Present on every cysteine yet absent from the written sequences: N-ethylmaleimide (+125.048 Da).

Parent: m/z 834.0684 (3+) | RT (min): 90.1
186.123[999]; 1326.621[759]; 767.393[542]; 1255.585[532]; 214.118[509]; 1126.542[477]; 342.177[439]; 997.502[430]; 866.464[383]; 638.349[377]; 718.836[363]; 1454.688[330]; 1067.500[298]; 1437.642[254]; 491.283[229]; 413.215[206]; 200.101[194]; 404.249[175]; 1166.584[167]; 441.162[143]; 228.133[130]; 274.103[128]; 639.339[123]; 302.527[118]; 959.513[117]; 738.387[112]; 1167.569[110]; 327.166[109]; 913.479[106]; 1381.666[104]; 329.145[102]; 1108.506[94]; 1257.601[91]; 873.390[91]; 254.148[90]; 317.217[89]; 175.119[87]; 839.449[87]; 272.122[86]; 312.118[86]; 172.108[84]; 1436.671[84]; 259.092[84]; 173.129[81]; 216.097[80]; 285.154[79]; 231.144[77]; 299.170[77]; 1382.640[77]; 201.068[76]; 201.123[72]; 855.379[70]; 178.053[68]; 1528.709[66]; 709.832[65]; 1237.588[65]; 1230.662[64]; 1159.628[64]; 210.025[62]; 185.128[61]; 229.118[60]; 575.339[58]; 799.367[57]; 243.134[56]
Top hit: VNAEGSVDTVFSQVCTYLDSLK
Reliability: fairly high, 90%
PTMs: only the fixed ones | Chemical formula: C109H170N26O39S | Calculated monoisotopic mass: 2499.1839 Da | Matched intensity: 24% | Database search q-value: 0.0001 | Measured neutral mass: 2499.183 Da
Marked peaks: a2 186.123, b2 214.118, int. EGS 274.103, b3 285.154, y5 575.339, y7 839.449, b9-H2O 855.379, b9 873.390, y8 1067.500, y19(2+) 1108.506, y9 1166.584, y11 1381.666, y12 1528.709
Probably mixed in: NVQAEEMVEFSSGLK, 2+, precursor 834.40. Ions: y3 317.217, b3 342.177, y4 404.249, b4 413.215, y5 491.283, y6 638.349, y7 767.393, y8 866.464, y9 997.502, y10 1126.542, y11 1255.585, y12 1326.621

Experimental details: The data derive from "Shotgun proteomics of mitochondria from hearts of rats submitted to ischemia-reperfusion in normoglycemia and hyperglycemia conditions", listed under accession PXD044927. The sample was sourced from Rattus norvegicus. Sample details: material: cardiac mitochondria; treatment: ex vivo ischemia-reperfusion; medium: hyperglycemic Krebs-Henseleit buffer. Protein digestion was performed with trypsin. Spectra were acquired on Q Exactive HF.